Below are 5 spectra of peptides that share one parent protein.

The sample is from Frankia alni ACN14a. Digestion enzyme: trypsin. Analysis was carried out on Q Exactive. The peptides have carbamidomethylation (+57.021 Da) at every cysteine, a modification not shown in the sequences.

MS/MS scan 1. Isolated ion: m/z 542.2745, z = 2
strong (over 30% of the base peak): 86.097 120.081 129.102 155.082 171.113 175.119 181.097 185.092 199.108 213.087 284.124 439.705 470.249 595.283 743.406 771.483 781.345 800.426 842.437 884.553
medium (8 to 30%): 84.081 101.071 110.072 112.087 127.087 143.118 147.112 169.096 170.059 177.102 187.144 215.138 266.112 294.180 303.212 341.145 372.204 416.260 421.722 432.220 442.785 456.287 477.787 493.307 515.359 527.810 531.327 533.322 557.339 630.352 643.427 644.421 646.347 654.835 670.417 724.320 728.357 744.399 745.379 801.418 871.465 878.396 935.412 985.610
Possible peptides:
1. DPAGPDAALTR | 0.99
Interpreted peaks: 175.119 y_1 +R | 531.327 y_5 | 646.347 y_6 +D | 743.406 y_7 +P | 372.204 y_7^2 | 800.426 y_8 +G | 871.465 y_9 +A | 213.087 b_2 +DP | 284.124 b_3 +A | 341.145 b_4 +G | 266.112 b_3-H2O | 185.092 a_2 | 86.097 imm(L/I) | 112.087 imm(R-NH3)
Apparently also in the isolation window: FGPGEYGAER, charge 2, m/z 541.75; its peaks: 432.220 y_4 | 595.283 y_5 | 781.345 y_7 | 878.396 y_8

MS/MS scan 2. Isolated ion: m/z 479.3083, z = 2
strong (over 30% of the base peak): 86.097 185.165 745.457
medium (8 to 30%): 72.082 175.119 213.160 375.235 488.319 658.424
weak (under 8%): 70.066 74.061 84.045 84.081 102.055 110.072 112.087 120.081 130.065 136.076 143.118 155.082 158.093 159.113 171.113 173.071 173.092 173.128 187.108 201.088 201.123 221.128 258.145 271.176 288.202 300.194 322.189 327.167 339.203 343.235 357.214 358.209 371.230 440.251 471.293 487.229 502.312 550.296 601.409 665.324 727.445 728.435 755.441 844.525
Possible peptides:
1. LVSGLISLR | 0.99
Interpreted peaks: 175.119 y_1 +R | 288.202 y_2 +L | 375.235 y_3 +S | 488.319 y_4 +I | 601.409 y_5 +L | 658.424 y_6 +G | 745.457 y_7 +S | 844.525 y_8 +V | 213.160 b_2 +LV | 300.194 b_3 +S | 357.214 b_4 +G | 158.093 y_1-NH3 | 271.176 y_2-NH3 | 358.209 y_3-NH3 | 471.293 y_4-NH3 | 727.445 y_7-H2O | 728.435 y_7-NH3 | 339.203 b_4-H2O | 185.165 a_2 | 143.118 internal GL-CO | 159.113 internal VS-CO | 171.113 internal GL | 173.128 internal IS-CO | 187.108 internal VS | 201.123 internal IS | 258.145 internal SGL | 371.230 internal SGLI | 72.082 imm(V) | 86.097 imm(L/I) | 112.087 imm(R-NH3)

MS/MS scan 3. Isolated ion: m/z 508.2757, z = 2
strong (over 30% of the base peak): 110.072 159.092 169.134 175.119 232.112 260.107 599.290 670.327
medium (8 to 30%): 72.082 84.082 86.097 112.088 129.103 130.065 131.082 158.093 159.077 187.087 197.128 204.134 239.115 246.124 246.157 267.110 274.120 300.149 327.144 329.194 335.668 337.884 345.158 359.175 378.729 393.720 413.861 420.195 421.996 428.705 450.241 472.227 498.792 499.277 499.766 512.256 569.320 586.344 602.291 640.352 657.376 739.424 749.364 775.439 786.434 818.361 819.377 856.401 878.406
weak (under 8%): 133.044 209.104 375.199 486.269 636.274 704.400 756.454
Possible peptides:
1. CVVAGPTRR | 0.98
Interpreted peaks: 175.119 y_1 +R | 586.344 y_5 | 657.376 y_6 +A | 329.194 y_6^2 | 756.454 y_7 +V | 378.729 y_7^2 | 260.107 b_2 +CV | 359.175 b_3 +V | 158.093 y_1-NH3 | 569.320 y_5-NH3 | 640.352 y_6-NH3 | 739.424 y_7-NH3 | 133.044 a_1 | 232.112 a_2 | 499.277 precursor-H2O^2 | 499.766 precursor-NH3^2 | 72.082 imm(V) | 112.088 imm(R-NH3)
Apparently also in the isolation window: ASWASHEAR, charge 2, m/z 507.74; its peaks: 159.077 b_2 | 246.157 y_2 | 345.158 b_3 | 375.199 y_3 | 512.256 y_4 | 599.290 y_5 | 670.327 y_6

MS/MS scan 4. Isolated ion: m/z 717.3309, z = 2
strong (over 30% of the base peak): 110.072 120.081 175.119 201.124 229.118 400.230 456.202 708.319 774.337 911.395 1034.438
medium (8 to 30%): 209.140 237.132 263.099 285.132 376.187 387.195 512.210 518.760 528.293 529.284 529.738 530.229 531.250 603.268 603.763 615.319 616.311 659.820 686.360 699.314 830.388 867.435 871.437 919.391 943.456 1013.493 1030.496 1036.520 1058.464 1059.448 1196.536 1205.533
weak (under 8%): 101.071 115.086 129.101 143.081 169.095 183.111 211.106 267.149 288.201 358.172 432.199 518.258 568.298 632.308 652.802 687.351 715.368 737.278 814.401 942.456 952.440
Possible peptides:
1. EVFFHGGESGPDR | 0.90
Interpreted peaks: 175.119 y_1 +R | 387.195 y_3 +PD | 531.250 y_5 +SG | 774.337 y_8 +GGE | 911.395 y_9 +H | 456.202 y_9^2 | 1058.464 y_10 +F | 529.738 y_10^2 | 1205.533 y_11 +F | 603.268 y_11^2 | 652.802 y_12^2 +V | 229.118 b_2 +EV | 376.187 b_3 +F | 211.106 b_2-H2O | 358.172 b_3-H2O | 201.124 a_2 | 708.319 precursor-H2O^2 | 110.072 imm(H) | 120.081 imm(F)
Apparently also in the isolation window: RQPALEGDPAVAAGQASPGAQR, charge 3, m/z 716.37; its peaks: 615.319 y_6 | 686.360 y_7 | 867.435 b_8 | 871.437 y_9

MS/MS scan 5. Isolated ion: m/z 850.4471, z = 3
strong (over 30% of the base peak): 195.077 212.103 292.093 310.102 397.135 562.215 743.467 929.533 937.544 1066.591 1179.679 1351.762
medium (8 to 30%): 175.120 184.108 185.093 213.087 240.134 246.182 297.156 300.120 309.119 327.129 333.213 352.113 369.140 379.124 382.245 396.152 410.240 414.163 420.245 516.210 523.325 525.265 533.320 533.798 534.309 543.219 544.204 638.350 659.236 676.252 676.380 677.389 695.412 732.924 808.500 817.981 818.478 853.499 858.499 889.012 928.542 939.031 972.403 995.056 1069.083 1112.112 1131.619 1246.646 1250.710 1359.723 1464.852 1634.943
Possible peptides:
1. NPDSFDPAAGLLTAIHADPLLSSVK | 0.99
Interpreted peaks: 246.182 y_2 +VK | 333.213 y_3 +S | 420.245 y_4 +S | 743.467 y_7 +PLL | 858.499 y_8 +D | 929.533 y_9 +A | 1066.591 y_10 +H | 533.798 y_10^2 | 1179.679 y_11 +I | 1250.710 y_12 +A | 1351.762 y_13 +T | 676.380 y_13^2 | 1464.852 y_14 +L | 732.924 y_14^2 | 1634.943 y_16 +GL | 817.981 y_16^2 | 853.499 y_17^2 +A | 889.012 y_18^2 +A | 937.544 y_19^2 +P | 995.056 y_20^2 +D | 1112.112 y_22^2 +SF | 212.103 b_2 +NP | 327.129 b_3 +D | 414.163 b_4 +S | 676.252 b_6 +FD | 972.403 b_10 | 928.542 y_19-H2O^2 | 195.077 b_2-NH3 | 309.119 b_3-H2O | 310.102 b_3-NH3 | 396.152 b_4-H2O | 397.135 b_4-NH3 | 543.219 b_5-H2O | 544.204 b_5-NH3 | 659.236 b_6-NH3 | 184.108 a_2 | 185.093 internal PD-CO | 213.087 internal PD | 240.134 internal PAA | 297.156 internal PAAG | 300.120 internal PDS | 410.240 internal PAAGL | 523.325 internal PAAGLL | 562.215 internal PDSFD | 818.478 y_16^2 iso1

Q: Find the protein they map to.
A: Glycosyl hydrolase (glgX, Q0RDG1).

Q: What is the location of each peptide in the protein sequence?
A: CVVAGPTRR (140-148), NPDSFDPAAGLLTAIHADPLLSSVK (366-390), DPAGPDAALTR (589-599), LVSGLISLR (600-608), EVFFHGGESGPDR (617-629).

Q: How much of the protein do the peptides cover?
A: The sequence coverage is 67 of 765 residues, equal to 9%.